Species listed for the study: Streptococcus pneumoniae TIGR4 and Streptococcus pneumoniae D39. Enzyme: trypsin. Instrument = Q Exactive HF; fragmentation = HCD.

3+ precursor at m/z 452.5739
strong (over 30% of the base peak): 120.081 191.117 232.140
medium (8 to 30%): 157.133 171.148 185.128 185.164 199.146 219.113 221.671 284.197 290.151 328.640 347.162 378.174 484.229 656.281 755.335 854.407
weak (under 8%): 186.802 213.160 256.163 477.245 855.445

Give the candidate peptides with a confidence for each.
FAALVVVGDHN[Deamidated]GR
Probability correct: 99%

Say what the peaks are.
120.081: F immonium
157.133: internal AL-CO
171.148: internal VV-CO
185.128: internal AL
185.164: internal LV-CO
191.117: a2
199.146: internal VV
213.160: internal LV
219.113: b2
232.140: y2
256.163: internal AAL
284.197: internal ALV
290.151: b3
328.640: y6^2+
347.162: y3
378.174: y7^2+
477.245: y9^2+
484.229: y4
656.281: y6
755.335: y7
854.407: y8